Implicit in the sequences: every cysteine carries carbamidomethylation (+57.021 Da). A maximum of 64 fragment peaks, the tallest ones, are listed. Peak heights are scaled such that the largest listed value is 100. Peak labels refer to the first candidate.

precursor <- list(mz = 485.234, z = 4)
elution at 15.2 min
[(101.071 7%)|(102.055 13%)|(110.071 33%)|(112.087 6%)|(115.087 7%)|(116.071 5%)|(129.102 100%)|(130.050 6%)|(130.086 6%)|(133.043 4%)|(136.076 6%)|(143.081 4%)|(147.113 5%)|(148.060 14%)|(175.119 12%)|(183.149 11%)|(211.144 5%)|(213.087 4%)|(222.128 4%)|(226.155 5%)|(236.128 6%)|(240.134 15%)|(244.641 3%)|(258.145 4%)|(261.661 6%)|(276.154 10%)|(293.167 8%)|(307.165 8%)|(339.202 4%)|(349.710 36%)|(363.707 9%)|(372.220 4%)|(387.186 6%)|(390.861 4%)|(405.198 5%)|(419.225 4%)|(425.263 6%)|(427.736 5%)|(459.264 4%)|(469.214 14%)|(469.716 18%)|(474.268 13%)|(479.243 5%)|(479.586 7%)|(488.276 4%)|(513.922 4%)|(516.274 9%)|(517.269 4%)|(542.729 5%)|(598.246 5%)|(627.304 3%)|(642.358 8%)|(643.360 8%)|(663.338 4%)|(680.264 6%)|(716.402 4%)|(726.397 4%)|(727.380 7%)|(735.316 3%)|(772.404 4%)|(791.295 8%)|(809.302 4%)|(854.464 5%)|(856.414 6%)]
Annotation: 148.060 -> y1 +E; 276.154 -> y2 +K; 405.198 -> y3 +E; 735.316 -> y6 +TND; 542.729 -> y9^2 +PDH; 516.274 -> b4; 307.165 -> b5^2 +P; 363.707 -> b6^2 +L; 854.464 -> b7 +Q; 427.736 -> b7^2; 130.050 -> y1-H2O; 258.145 -> y2-H2O; 387.186 -> y3-H2O; 598.246 -> y10-NH3^2; 419.225 -> b7-NH3^2; 488.276 -> a4; 339.202 -> internal PLQ; 680.264 -> internal PDHTND; 101.071 -> immonium Q; 102.055 -> immonium E; 110.071 -> immonium H; 112.087 -> immonium R-NH3; 133.043 -> immonium C(cam)
Best hit: RKACPLQPDHTNDEKE
Confidence: almost certain, 99%
Molecular formula: C79H128N26O29S | Monoisotopic mass: 1936.9061 Da | Intensity explained: 31% | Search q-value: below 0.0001

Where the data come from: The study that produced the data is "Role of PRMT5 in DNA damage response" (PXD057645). Organism: Homo sapiens. Sample conditions: treatment: untreated. The proteins had been digested by trypsin. Acquisition: HCD on Orbitrap Exploris 240.